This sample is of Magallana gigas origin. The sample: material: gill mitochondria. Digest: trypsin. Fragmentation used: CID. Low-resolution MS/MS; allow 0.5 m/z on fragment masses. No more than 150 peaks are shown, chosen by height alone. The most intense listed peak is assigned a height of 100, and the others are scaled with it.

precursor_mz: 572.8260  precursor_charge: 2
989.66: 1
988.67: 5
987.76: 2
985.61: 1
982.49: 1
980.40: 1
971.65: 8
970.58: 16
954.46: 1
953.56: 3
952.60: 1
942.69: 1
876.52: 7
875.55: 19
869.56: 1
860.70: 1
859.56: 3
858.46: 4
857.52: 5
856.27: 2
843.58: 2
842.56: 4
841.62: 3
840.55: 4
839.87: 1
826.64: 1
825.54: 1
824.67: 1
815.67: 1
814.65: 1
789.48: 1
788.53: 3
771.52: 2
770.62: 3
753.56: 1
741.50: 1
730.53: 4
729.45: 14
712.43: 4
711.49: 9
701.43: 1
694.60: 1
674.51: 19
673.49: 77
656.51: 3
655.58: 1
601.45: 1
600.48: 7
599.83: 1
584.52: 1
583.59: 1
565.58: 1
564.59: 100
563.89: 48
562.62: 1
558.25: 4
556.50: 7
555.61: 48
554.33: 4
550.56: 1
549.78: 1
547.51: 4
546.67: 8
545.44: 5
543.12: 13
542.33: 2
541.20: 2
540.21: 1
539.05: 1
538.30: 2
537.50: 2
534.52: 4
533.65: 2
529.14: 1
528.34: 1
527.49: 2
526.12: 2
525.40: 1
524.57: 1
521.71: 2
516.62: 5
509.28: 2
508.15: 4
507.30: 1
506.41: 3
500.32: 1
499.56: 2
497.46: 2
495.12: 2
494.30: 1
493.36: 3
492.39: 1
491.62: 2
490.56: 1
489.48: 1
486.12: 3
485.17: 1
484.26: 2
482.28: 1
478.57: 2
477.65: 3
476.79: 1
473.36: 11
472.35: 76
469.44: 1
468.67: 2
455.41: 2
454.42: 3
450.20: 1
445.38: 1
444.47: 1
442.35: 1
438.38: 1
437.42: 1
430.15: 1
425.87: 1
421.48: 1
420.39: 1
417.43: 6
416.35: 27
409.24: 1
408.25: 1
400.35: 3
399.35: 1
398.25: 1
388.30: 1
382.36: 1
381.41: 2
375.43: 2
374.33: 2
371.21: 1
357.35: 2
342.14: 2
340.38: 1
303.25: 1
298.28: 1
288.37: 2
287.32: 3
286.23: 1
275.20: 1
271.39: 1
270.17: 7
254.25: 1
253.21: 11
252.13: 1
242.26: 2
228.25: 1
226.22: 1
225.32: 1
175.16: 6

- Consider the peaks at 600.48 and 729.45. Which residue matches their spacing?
  Taking the difference yields 128.97, in agreement with glutamate (E), residue mass 129.04.

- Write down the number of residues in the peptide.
  The peptide has 9 residues.

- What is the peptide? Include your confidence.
  LRSDKELQR (99%)

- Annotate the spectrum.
  y1	175.16
y3	416.35
y4	545.44
y5	673.49
y6	788.53
y7	875.55
b4	472.35
b5	600.48
b6	729.45
b7	842.56
b8	970.58
y5-17	656.51
y7-18	857.52
b2-17	253.21
b4-18	454.42
b6-18	711.49
b8-17	953.56
a2	242.26
precursor-18(2+)	563.89
y3 iso1	417.43
b4 iso1	473.36
b5 iso1	601.45
y5 iso1	674.51
b6 iso1	730.53
y6 iso1	789.48
b7 iso1	843.58
y7 iso1	876.52
b8-17 iso1	954.46
b8 iso1	971.65

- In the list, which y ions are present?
  y1, y3, y4, y5, y6 and y7.

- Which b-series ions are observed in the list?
  b4, b5, b6, b7 and b8.